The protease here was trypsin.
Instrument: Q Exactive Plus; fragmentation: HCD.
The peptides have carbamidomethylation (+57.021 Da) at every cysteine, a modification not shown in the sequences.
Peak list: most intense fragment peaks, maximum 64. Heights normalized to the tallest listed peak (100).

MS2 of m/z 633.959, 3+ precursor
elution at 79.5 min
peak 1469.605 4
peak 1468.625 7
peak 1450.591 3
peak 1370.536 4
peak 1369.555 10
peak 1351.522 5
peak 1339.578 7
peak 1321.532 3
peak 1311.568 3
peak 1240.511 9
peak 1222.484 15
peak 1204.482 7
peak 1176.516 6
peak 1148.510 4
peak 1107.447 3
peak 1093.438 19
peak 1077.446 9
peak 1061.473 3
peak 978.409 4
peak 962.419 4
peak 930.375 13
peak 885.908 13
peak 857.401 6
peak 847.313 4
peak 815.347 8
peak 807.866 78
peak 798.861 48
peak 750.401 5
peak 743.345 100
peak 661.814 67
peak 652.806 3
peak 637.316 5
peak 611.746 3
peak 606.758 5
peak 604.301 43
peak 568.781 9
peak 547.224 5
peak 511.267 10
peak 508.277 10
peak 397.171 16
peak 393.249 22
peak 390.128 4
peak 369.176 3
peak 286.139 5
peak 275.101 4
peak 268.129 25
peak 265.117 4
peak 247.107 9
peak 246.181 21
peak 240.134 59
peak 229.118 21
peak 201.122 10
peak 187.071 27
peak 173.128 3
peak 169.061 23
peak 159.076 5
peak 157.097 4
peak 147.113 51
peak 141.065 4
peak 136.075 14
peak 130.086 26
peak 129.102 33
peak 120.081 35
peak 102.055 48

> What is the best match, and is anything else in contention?
1. EGVEYDADRDLEDFVK (99%)

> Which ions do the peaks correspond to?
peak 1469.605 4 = unassigned
peak 1468.625 7 = unassigned
peak 1450.591 3 = unassigned
peak 1370.536 4 = unassigned
peak 1369.555 10 = unassigned
peak 1351.522 5 = unassigned
peak 1339.578 7 = unassigned
peak 1321.532 3 = unassigned
peak 1311.568 3 = unassigned
peak 1240.511 9 = unassigned
peak 1222.484 15 = unassigned
peak 1204.482 7 = unassigned
peak 1176.516 6 = unassigned
peak 1148.510 4 = unassigned
peak 1107.447 3 = unassigned
peak 1093.438 19 = unassigned
peak 1077.446 9 = unassigned
peak 1061.473 3 = unassigned
peak 978.409 4 = unassigned
peak 962.419 4 = unassigned
peak 930.375 13 = unassigned
peak 885.908 13 = y15++
peak 857.401 6 = y14++
peak 847.313 4 = unassigned
peak 815.347 8 = unassigned
peak 807.866 78 = y13++
peak 798.861 48 = y13-H2O++
peak 750.401 5 = y6
peak 743.345 100 = y12++
peak 661.814 67 = y11++
peak 652.806 3 = y11-H2O++
peak 637.316 5 = y5
peak 611.746 3 = unassigned
peak 606.758 5 = unassigned
peak 604.301 43 = y10++
peak 568.781 9 = y9++
peak 547.224 5 = unassigned
peak 511.267 10 = y8++
peak 508.277 10 = y4
peak 397.171 16 = b4-H2O
peak 393.249 22 = y3
peak 390.128 4 = unassigned
peak 369.176 3 = unassigned
peak 286.139 5 = b3
peak 275.101 4 = unassigned
peak 268.129 25 = b3-H2O
peak 265.117 4 = unassigned
peak 247.107 9 = unassigned
peak 246.181 21 = y2
peak 240.134 59 = unassigned
peak 229.118 21 = int VE
peak 201.122 10 = int VE-CO
peak 187.071 27 = b2
peak 173.128 3 = unassigned
peak 169.061 23 = b2-H2O
peak 159.076 5 = a2
peak 157.097 4 = int GV
peak 147.113 51 = y1
peak 141.065 4 = unassigned
peak 136.075 14 = imm(Y)
peak 130.086 26 = y1-NH3
peak 129.102 33 = y1-H2O
peak 120.081 35 = imm(F)
peak 102.055 48 = a1